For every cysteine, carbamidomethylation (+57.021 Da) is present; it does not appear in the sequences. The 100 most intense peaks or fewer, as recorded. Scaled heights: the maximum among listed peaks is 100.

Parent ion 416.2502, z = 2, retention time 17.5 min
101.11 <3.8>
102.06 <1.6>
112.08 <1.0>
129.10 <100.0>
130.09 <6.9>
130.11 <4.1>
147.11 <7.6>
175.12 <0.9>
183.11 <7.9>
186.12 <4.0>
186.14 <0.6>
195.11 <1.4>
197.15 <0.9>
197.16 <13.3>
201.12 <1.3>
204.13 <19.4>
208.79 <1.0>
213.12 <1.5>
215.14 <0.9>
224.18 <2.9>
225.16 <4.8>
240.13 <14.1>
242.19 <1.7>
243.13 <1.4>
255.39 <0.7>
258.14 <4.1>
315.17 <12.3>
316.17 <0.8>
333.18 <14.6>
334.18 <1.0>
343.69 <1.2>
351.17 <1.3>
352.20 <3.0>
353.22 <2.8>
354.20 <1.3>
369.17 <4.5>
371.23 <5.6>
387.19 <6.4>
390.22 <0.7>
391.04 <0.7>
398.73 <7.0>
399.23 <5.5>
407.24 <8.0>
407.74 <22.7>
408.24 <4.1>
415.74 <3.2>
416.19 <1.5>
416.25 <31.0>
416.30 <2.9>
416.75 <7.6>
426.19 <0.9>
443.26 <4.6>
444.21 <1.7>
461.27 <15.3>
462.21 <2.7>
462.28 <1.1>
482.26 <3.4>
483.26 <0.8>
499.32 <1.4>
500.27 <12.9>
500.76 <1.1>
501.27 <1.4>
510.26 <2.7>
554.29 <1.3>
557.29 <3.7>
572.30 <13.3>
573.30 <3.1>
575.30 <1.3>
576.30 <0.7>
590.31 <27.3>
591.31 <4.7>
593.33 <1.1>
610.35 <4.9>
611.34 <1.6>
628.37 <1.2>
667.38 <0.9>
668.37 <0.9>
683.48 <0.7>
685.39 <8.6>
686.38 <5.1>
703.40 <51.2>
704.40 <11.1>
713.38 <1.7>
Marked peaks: 101.11 [a1], 102.06 [immonium E], 129.10 [y1-H2O], 130.09 [y1-NH3], 130.11 [y1-H2O isotope], 147.11 [y1], 186.12 [y2-H2O], 204.13 [y2], 215.14 [int LE-CO], 224.18 [b2-H2O], 225.16 [b2-NH3], 240.13 [int EK-H2O], 242.19 [b2], 243.13 [int LE], 258.14 [int EK], 315.17 [y3-H2O], 316.17 [y3-H2O isotope], 333.18 [y3], 343.69 [y6-NH3^2+], 352.20 [y6^2+], 353.22 [b3-H2O], 354.20 [b3-NH3], 369.17 [int EKE-H2O], 371.23 [b3], 387.19 [int EKE], 407.24 [precursor-H2O^2+], 407.74 [precursor-NH3^2+], 408.24 [precursor-NH3^2+ isotope], 416.25 [precursor^2+], 416.75 [precursor^2+ isotope], 443.26 [y4-H2O], 444.21 [int EKEG], 461.27 [y4], 499.32 [b4], 500.27 [int LEKE], 572.30 [y5-H2O], 590.31 [y5], 591.31 [y5 isotope], 610.35 [b5-H2O], 611.34 [b5-NH3], 628.37 [b5], 667.38 [b6-H2O], 685.39 [b6], 686.38 [y6-NH3], 703.40 [y6], 704.40 [y6 isotope]
Top candidate: KLEKEGK
Confidence: 0.99
Mods: none | Calculated mass: 830.4862 Da | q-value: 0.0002 | Protein match: Endoribonuclease LACTB2 (LACTB2, Q53H82) | Residues: 267-273 | Measured neutral mass: 830.486 Da

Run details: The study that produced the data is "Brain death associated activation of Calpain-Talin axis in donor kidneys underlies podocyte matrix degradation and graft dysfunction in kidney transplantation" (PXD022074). The biological material was derived from Homo sapiens. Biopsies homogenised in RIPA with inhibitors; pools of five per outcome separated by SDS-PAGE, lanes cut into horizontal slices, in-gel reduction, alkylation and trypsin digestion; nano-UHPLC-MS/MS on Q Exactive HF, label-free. The digesting enzyme was trypsin. The experiment used Q Exactive HF as its mass spectrometer.